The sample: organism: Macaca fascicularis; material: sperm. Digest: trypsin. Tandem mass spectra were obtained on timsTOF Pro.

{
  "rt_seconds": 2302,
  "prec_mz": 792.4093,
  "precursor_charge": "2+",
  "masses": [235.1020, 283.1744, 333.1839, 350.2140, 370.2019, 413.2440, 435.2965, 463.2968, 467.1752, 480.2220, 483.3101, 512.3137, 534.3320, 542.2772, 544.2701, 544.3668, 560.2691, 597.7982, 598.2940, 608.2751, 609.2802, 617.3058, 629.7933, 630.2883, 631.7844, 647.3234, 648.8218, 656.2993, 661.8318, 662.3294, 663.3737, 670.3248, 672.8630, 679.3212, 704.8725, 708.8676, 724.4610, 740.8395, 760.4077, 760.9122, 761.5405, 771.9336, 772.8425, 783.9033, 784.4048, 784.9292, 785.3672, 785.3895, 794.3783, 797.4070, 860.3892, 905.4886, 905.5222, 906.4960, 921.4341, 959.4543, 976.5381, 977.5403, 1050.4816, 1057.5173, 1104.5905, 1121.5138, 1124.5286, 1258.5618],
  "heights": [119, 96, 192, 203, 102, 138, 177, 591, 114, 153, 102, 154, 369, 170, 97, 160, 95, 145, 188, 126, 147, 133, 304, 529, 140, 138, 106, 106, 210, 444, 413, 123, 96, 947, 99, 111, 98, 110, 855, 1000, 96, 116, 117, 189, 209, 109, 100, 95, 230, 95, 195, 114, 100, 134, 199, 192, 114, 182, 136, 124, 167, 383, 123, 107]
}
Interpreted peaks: y2 (333.1839), internal IVH (350.2140), b4 (463.2968), y3 (480.2220), b5 (534.3320), y4 (608.2751), b11-H2O++ (617.3058), y10++ (629.7933), b6 (663.3737), y11-H2O++ (670.3248), y5 (679.3212), parent-CH4SO++ (760.4077), parent-CH4SO++ isotope (760.9122), parent-NH3++ (783.9033), parent-NH3++ isotope (784.4048), b8 (905.4886), y7 (921.4341), b9 (976.5381), y8 (1050.4816), y9-CH4SO (1057.5173), b10 (1104.5905), y9 (1121.5138), y10 (1258.5618)
Sequence: LIVHAEELAQM(ox)WK (near certain, 99%)
Chemical formula: C72H114N18O20S | Precursor error: -8.6 ppm | Order not shown by the fragments: L1-V3, E7-L8, W12-K13